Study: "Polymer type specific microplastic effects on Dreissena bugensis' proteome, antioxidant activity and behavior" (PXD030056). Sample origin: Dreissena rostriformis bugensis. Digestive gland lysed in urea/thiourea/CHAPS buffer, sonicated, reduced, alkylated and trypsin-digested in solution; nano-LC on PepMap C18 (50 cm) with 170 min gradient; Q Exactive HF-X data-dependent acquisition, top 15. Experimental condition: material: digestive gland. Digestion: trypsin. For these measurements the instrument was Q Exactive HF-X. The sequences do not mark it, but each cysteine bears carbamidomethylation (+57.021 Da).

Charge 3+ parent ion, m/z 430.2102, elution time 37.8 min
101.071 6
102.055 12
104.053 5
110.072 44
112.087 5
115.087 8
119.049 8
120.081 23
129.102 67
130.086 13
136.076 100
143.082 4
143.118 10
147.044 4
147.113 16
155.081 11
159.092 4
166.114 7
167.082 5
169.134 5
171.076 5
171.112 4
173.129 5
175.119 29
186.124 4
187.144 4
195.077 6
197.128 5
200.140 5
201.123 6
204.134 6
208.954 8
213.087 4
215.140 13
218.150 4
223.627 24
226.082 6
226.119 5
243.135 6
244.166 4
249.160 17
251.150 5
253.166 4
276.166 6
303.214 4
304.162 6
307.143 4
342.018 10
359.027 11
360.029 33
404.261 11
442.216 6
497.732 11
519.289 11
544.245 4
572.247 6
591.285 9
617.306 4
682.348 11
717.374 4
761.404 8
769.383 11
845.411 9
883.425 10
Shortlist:
1. YLENSYDKTR	99%
Molecular formula: C56H85N15O20
Calculated mass: 1287.6095 Da
Mass error: -0.6 ppm
Explained intensity: 33%
Cleavages seen: 7 of 9
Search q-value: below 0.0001
Observed mass: 1287.609 Da
Order not shown by the fragments: Y1-E3
Fragment assignments: 136.076 -> Imm-Y; 175.119 -> y1; 249.160 -> a2; 102.055 -> Imm-E; 519.289 -> y4; 497.732 -> y8-H2O²⁺; 404.261 -> y3; 769.383 -> y6; 682.348 -> y5; 883.425 -> y7; 442.216 -> y7²⁺; 276.166 -> y2; 112.087 -> Imm-R-NH3